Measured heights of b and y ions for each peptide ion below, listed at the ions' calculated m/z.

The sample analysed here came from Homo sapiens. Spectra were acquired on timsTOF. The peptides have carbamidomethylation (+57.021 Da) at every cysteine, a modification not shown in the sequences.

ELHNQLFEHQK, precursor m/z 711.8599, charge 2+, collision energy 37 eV
275.171;35 = y2
380.193;100 = b3
412.230;34 = y3
541.273;47 = y4
622.294;27 = b5
688.341;20 = y5
735.378;61 = b6
882.447;32 = b7
929.484;36 = y7
1011.489;24 = b8
1043.527;46 = y8
1148.548;22 = b9
1180.586;32 = y9

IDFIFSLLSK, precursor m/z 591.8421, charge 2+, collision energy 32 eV
347.229;44 = y3
376.187;62 = b3
547.345;58 = y5
636.339;42 = b5
694.413;100 = y6
807.497;40 = y7
954.566;41 = y8
1069.593;78 = y9

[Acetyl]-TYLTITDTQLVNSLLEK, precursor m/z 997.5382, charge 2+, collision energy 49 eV
521.261;100 = b4
634.345;21 = b5
802.467;88 = y7
850.419;39 = b7
915.551;72 = y8
1079.526;60 = b9
1144.657;40 = y10
1291.678;27 = b11

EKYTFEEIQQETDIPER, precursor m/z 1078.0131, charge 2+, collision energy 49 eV
421.208;66 = b3
514.298;65 = y4
522.256;28 = b4
629.325;74 = y5
669.324;9 = b5
859.416;31 = y7
927.409;100 = b7
1115.533;49 = y9
1228.617;18 = y10
1296.611;84 = b10
1357.659;26 = y11

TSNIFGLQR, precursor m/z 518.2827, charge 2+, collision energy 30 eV
416.214;29 = b4
416.262;31 = y3
473.283;54 = y4
620.352;100 = y5
733.436;41 = y6
847.478;52 = y7
934.510;22 = y8